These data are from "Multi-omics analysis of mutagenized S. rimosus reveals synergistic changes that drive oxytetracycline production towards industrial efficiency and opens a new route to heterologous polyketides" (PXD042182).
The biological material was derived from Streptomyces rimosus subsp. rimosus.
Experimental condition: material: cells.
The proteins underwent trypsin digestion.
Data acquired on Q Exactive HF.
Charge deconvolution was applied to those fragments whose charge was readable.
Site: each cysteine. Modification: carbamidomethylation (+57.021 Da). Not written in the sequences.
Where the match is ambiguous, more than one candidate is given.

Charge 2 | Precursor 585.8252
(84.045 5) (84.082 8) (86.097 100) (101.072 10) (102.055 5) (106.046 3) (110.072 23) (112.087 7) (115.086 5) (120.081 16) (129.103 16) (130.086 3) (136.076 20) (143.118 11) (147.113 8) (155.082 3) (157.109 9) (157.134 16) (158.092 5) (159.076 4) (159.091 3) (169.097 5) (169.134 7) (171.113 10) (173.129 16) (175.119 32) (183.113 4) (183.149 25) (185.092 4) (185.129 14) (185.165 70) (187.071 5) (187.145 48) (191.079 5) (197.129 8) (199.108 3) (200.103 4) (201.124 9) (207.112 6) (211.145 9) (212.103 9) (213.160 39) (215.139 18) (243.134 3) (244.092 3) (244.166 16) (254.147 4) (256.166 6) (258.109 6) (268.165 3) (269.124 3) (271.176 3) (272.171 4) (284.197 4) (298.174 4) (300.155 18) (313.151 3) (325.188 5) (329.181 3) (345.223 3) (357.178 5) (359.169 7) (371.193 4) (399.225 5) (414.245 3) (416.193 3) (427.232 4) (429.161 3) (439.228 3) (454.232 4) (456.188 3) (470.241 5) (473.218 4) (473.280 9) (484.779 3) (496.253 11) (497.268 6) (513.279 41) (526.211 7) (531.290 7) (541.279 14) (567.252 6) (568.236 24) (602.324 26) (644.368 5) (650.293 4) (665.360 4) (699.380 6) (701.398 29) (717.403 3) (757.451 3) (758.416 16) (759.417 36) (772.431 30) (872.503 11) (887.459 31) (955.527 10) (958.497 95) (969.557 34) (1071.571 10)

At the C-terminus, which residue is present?
Arginine, written R.

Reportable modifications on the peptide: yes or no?
No.

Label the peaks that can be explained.
y1 175.119, y4 473.280, y5 602.324, y6 701.398, y7 772.431, y8 887.459, y9 958.497, y10 1071.571, b2 213.160, b3 284.197, b4 399.225, y1-H2O 157.109, y1-NH3 158.092, y2-NH3 271.176, a2 185.165, internal-ADA 258.109, internal-LAD 300.155, internal-ADAV 357.178, internal-LADA 371.193, immonium E-H2O 84.045, immonium L/I 86.097, immonium E 102.055, immonium R-NH3 112.087

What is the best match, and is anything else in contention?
{"VLADAVENALR": "99%"}